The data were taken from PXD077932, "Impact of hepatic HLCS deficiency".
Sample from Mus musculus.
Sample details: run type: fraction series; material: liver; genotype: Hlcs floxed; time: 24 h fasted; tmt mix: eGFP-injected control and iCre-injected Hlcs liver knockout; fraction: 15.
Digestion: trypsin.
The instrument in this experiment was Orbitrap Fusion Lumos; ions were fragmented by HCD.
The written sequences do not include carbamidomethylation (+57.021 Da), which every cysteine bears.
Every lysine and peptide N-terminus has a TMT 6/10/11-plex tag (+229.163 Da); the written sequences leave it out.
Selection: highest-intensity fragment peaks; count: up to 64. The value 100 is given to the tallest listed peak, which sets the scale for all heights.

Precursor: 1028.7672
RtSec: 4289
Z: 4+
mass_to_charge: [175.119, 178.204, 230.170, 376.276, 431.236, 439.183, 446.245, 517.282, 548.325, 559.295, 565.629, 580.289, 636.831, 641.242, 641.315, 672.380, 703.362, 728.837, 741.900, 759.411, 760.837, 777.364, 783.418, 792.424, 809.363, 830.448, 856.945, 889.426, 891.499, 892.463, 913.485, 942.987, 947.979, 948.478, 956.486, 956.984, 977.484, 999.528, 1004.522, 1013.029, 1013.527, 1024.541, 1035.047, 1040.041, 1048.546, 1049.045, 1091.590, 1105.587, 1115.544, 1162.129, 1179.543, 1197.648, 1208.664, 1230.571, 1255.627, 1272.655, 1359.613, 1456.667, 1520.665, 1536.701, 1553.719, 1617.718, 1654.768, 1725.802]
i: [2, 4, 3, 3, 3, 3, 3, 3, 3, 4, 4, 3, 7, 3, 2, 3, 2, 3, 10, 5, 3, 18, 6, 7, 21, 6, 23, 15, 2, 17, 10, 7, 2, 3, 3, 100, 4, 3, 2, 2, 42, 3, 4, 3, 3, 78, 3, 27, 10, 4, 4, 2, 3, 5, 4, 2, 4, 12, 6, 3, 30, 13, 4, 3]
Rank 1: SEAWADNRLPLTEAELALIATPPEDSDM[Oxidation]ASLQQQR, 99%
PTMs: oxidation on M28; Precursor error: +0.6 ppm; Matched intensity: 91%; Bonds covered: 26 of 34; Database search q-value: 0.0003; Protein's organism: Mus musculus
Identified fragments: 175.119 is y1 | 431.236 is y3 | 559.295 is y4 | 672.380 is y5 | 759.411 is y6 | 830.448 is y7 | 977.484 is y8 | 1179.543 is y10 | 1520.665 is y13 | 760.837 is y13++ | 1617.718 is y14 | 809.363 is y14++ | 446.245 is b2 | 517.282 is b3 | 703.362 is b4 | 889.426 is b6 | 580.289 is b8++ | 1272.655 is b9 | 636.831 is b9++ | 741.900 is b11++ | 792.424 is b12++ | 856.945 is b13++ | 892.463 is b14++ | 956.984 is b15++ | 1013.527 is b16++ | 1049.045 is b17++ | 1105.587 is b18++ | 1162.129 is b19++ | 1197.648 is b20++ | 913.485 is y8-CH4SO | 1115.544 is y10-CH4SO | 1230.571 is y11-CH4SO | 1359.613 is y12-CH4SO | 1456.667 is y13-CH4SO | 728.837 is y13-CH4SO++ | 1553.719 is y14-CH4SO | 777.364 is y14-CH4SO++ | 1654.768 is y15-CH4SO | 1725.802 is y16-CH4SO | 1255.627 is b9-NH3 | 783.418 is b12-H2O++ | 947.979 is b15-H2O++ | 948.478 is b15-NH3++ | 1004.522 is b16-H2O++ | 1040.041 is b17-H2O++ | 439.183 is int PPED | 641.242 is int PPEDSD | 641.315 is int PLTEAE | 230.170 is cleaved tag